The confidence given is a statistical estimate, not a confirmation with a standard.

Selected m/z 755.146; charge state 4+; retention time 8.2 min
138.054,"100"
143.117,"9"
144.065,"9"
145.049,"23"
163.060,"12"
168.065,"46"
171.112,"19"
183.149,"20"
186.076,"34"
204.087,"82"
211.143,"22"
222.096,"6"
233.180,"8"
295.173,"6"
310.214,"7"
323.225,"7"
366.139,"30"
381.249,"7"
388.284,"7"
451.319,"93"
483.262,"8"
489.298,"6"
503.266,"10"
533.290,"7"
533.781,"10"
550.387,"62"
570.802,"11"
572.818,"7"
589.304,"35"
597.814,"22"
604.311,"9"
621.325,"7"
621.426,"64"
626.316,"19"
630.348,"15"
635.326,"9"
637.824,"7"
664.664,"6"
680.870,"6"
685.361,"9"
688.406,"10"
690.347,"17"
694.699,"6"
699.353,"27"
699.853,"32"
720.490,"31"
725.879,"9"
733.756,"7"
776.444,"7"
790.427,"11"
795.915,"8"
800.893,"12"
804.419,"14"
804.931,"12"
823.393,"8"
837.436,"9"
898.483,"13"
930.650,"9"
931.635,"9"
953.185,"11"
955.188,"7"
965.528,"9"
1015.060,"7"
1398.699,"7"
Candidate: no reliable match
Neutral mass: 3016.555 Da

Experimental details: Sample organism: Homo sapiens. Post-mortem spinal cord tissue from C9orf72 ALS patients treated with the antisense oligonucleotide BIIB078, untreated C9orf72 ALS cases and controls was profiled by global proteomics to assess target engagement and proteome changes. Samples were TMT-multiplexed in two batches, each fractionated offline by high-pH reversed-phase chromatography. Conditions of this sample: run type: fraction series; material: spinal cord tissue; extract: high-pH reversed-phase peptide fraction; fraction: 23. Digestion was done with trypsin. How were the spectra acquired? On Orbitrap Astral, using HCD.